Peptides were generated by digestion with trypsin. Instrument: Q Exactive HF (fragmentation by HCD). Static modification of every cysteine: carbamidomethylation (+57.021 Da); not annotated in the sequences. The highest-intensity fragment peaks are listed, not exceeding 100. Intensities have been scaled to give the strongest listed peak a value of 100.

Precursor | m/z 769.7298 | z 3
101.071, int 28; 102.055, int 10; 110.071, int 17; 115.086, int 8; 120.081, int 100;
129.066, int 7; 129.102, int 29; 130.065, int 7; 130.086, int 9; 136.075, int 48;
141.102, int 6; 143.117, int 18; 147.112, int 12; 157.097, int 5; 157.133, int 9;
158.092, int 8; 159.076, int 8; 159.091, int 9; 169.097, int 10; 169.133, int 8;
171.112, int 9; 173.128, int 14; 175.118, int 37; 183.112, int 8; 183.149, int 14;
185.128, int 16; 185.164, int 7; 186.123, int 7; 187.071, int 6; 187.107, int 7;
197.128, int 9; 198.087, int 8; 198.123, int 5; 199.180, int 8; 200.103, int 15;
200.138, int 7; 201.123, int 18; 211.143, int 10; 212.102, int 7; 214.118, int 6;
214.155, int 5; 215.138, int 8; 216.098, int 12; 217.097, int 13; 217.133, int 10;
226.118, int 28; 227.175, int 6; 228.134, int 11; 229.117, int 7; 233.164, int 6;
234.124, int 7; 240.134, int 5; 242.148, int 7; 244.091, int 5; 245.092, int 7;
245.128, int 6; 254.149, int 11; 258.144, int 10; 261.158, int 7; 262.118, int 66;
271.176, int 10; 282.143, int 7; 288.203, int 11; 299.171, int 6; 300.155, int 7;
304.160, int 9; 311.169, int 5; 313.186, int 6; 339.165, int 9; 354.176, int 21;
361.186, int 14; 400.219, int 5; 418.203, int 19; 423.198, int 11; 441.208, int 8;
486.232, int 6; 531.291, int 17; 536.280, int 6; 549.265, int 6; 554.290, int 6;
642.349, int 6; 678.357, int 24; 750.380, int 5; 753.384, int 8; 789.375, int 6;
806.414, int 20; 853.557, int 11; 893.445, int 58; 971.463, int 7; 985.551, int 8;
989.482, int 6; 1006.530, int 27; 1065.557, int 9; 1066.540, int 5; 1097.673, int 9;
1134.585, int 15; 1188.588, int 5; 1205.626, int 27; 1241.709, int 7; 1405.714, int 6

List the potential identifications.
FNVSTPQQSIAQLSQFLNER [high, 99%]

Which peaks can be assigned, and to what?
101.07 imm(Q)
102.06 imm(E)
120.08 imm(F)
158.09 y1-NH3
175.12 y1
234.12 a2
245.09 b2-NH3
262.12 b2
304.16 y2
313.19 int IAQ
354.18 int PQQ
361.19 b3
400.22 int QSIA
418.20 y3
441.21 int PQQS
531.29 y4
549.27 b5
554.29 int PQQSI
678.36 y5
806.41 y6
893.45 y7
971.46 b9-H2O
1006.53 y8
1134.59 y9
1188.59 y10-NH3
1205.63 y10

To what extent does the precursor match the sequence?
m/z calculated: 769.7291. Resulting error: +0.9 ppm.

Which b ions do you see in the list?
b2, b3 and b5.

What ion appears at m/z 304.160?
m/z 304.160 is due to y2, that is, the last 2 residues (ER), charge 1+.

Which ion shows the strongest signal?
m/z: 120.081 | Ion: imm(F) | Description: the immonium ion of phenylalanine